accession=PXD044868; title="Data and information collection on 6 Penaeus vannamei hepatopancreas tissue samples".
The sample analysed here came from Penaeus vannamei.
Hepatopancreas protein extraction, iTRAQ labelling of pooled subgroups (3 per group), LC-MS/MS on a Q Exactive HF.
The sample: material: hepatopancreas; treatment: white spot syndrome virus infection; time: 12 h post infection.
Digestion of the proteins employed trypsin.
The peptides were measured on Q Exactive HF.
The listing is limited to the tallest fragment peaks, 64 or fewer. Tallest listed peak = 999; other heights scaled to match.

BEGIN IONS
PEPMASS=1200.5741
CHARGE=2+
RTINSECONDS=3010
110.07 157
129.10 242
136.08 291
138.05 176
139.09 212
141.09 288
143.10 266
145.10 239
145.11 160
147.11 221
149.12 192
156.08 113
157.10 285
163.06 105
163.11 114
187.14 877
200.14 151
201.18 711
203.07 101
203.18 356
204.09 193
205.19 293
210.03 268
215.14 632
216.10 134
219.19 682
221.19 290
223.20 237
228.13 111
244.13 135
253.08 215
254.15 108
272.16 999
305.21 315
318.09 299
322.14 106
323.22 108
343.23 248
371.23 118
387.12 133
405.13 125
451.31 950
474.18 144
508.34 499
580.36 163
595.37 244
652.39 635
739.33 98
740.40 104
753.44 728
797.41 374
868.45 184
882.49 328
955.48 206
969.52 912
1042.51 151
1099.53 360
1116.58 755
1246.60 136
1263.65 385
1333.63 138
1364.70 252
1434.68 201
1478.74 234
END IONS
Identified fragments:
mz,ion
129.10,internal GV-CO
157.10,internal GV
187.14,a2+
203.07,internal SD
215.14,b2+
216.10,internal NT
244.13,internal GVS
254.15,b3-H2O+
272.16,b3+
318.09,internal SDD
343.23,a4+
371.23,b4+
405.13,internal SDDS
451.31,y1+
508.34,y2+
595.37,y3+
652.39,y4+
753.44,y5+
882.49,y6+
969.52,y7+
1116.58,y8+
1263.65,y9+
1364.70,y10+
1478.74,y11+
Suggested sequence: TIGVSDDSFNTFFSETGSGK(+304.21)
ID confidence: 0.99
Intensity explained: 53%; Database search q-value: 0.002; Species: Penaeus vannamei; Measured neutral mass: 2399.134 Da